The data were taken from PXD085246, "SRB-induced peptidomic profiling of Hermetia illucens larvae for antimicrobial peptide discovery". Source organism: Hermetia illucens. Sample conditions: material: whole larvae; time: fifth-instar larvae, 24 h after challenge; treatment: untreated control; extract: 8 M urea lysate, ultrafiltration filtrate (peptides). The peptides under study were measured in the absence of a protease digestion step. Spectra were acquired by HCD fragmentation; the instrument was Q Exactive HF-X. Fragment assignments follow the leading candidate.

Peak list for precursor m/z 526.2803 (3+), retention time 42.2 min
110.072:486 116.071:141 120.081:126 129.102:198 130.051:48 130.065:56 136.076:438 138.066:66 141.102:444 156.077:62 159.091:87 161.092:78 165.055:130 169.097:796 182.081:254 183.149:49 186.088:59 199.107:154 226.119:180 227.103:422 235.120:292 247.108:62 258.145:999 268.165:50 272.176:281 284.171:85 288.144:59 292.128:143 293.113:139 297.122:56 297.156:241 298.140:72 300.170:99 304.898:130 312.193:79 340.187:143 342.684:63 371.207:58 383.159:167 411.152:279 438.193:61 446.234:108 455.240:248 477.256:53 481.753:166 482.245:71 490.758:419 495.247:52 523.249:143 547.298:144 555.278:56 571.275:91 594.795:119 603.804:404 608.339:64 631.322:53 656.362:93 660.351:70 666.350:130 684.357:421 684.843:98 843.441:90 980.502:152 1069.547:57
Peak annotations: 258.145 is y3 | 110.072 is imm(H) | 684.357 is b7 | 490.758 is b10(2+) | 603.804 is b12(2+) | 235.120 is b2 | 455.240 is b9(2+) | 297.156 is internal PQA | 226.119 is internal PAG | 481.753 is b10-H2O(2+) | 980.502 is b10 | 547.298 is internal PAGAHL | 340.187 is internal PEI | 523.249 is internal PQAPE | 666.350 is b7-H2O | 594.795 is b12-H2O(2+) | 446.234 is b9-H2O(2+) | 656.362 is a7 | 571.275 is b6 | 161.092 is y2 | 298.140 is internal APE | 482.245 is b10-NH3(2+) | 660.351 is b13(2+) | 342.684 is b7(2+) | 288.144 is b3-H2O
Ranked matches:
  HPAGAHLPQAPEIPAA | 0.99
PTMs: none
Molecular formula: C71H109N21O20
Monoisotopic mass: 1575.8158 Da
Precursor mass error: +2.1 ppm
Bonds covered: 8 of 15
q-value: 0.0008
From protein: Uncharacterized protein (HERILL_LOCUS5467, A0A7R8ULW8)
Residues: 86-101
Species: Hermetia illucens